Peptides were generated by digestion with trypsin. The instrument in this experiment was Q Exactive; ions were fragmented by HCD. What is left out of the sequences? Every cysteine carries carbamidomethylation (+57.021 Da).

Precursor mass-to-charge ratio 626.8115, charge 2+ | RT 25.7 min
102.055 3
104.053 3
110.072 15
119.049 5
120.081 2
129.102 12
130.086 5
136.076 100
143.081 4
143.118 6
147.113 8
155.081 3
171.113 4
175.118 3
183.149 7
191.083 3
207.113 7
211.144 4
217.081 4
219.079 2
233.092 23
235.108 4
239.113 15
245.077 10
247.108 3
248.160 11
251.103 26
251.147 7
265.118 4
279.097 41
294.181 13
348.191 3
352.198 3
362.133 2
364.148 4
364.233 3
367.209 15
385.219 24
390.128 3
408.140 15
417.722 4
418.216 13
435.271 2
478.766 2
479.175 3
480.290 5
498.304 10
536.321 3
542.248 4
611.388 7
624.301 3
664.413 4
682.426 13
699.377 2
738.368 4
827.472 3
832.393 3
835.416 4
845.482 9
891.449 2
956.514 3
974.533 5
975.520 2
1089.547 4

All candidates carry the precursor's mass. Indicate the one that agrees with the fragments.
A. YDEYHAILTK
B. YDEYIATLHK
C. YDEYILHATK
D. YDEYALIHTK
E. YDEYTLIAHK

Option: D; peptide: YDEYALIHTK. Totals of matched b and y ions: 8 for A, 8 for B, 8 for C, 11 for D and 7 for E.

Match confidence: 0.99
Assignments:
102.055: E immonium
110.072: H immonium
129.102: y_1-H2O
130.086: y_1-NH3
136.076: Y immonium
147.113: y_1
207.113: YA-CO internal
217.081: DE-CO internal
235.108: YA internal
239.113: HT internal
245.077: DE internal
248.160: y_2
251.103: a_2
279.097: b_2
348.191: YAL internal
352.198: IHT internal
364.148: EYA internal
364.233: LIH internal
367.209: y_3-H2O
385.219: y_3
390.128: b_3-H2O
408.140: b_3
435.271: ALIH internal
478.766: y_8-H2O(2+)
479.175: DEYA internal
480.290: y_4-H2O
498.304: y_4
611.388: y_5
664.413: y_6-H2O
682.426: y_6
827.472: y_7-H2O
845.482: y_7
956.514: y_8-H2O
974.533: y_8
1089.547: y_9